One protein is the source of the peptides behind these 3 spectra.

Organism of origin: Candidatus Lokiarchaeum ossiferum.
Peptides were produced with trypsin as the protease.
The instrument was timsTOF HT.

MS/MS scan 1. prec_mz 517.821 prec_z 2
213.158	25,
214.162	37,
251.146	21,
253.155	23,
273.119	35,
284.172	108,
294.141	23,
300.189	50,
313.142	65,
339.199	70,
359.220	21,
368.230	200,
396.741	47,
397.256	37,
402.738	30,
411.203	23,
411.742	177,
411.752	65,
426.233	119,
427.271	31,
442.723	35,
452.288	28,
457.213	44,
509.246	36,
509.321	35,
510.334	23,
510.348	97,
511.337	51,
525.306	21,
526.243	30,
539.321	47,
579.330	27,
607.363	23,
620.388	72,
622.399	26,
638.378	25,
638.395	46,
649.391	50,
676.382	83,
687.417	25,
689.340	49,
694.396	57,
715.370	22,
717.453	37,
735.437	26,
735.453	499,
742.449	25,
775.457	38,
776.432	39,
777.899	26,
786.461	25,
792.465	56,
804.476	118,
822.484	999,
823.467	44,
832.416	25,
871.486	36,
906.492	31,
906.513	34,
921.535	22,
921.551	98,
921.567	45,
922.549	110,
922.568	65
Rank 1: IVSPQIIHK
Probability correct: 0.99
Runners-up: none close
Matched peaks: 213.158 = b2, 284.172 = y2, 300.189 = b3, 368.230 = y6 2+, 397.256 = y3, 402.738 = y7-H2O 2+, 411.742 = y7 2+, 426.233 = internal SPQI, 452.288 = internal PQII, 510.334 = y4, 525.306 = b5, 620.388 = b6-H2O, 638.395 = b6, 735.453 = y6, 804.476 = y7-H2O, 822.484 = y7, 921.551 = y8, 922.549 = y8 isotope

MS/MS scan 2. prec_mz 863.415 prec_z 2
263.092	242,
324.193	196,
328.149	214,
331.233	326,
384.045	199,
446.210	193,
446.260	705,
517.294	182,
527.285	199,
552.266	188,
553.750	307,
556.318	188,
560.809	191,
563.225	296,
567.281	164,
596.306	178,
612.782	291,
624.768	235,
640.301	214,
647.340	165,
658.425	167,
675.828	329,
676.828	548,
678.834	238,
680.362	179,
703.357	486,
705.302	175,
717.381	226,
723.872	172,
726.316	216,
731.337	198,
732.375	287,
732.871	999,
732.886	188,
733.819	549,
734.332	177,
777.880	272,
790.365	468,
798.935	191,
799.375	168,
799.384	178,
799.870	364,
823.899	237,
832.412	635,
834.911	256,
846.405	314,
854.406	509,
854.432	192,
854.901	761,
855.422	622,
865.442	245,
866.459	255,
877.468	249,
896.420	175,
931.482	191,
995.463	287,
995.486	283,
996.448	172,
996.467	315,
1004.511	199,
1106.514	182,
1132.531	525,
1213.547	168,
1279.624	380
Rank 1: FDLAFHYDRDDALK
Probability correct: 0.99
Runners-up: none close
Matched peaks: 331.233 = y3, 446.260 = y4, 563.225 = internal FHYD, 640.301 = y10 2+, 675.828 = y11 2+, 703.357 = a6, 717.381 = y6, 731.337 = b6, 732.375 = y12 2+, 733.819 = b12 2+, 790.365 = b13 2+, 832.412 = y7, 854.406 = parent-H2O 2+, 854.901 = parent-NH3 2+, 995.486 = y8, 1132.531 = y9, 1279.624 = y10

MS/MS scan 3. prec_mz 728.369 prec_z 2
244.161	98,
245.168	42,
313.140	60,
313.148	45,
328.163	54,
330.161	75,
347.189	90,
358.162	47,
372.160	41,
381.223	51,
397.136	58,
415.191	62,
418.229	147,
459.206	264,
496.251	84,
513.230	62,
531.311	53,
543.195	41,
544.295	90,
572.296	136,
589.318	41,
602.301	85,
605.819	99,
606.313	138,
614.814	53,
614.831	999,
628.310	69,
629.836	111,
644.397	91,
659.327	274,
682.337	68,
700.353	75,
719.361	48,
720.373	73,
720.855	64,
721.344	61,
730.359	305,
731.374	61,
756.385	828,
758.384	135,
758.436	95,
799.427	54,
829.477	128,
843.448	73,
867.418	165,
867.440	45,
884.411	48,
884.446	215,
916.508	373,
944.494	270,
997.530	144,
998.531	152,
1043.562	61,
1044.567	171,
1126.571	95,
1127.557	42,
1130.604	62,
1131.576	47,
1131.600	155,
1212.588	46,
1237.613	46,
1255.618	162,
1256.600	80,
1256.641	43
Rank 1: TVEELQPMFHPK
Probability correct: 0.99
Runners-up: none close
Matched peaks: 244.161 = y2, 330.161 = b3, 358.162 = internal VEE, 381.223 = y3, 459.206 = b4, 513.230 = internal PMFH, 544.295 = a5, 572.296 = b5, 628.310 = y10 2+, 659.327 = y5, 682.337 = b6-H2O, 700.353 = b6, 719.361 = parent-H2O 2+, 756.385 = y6, 867.418 = y7-NH3, 884.446 = y7, 997.530 = y8, 998.531 = y8 isotope, 1126.571 = y9, 1212.588 = b10, 1237.613 = y10-H2O, 1255.618 = y10

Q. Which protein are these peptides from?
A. Acetate--CoA ligase [ADP-forming] I (NEF87_001703, A0ABY6HPG9).

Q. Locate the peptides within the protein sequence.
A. TVEELQPMFHPK (5-16), IVSPQIIHK (535-543), FDLAFHYDRDDALK (631-644).

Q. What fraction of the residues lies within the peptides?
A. The coverage comes to 35 of 714 residues, or 5%.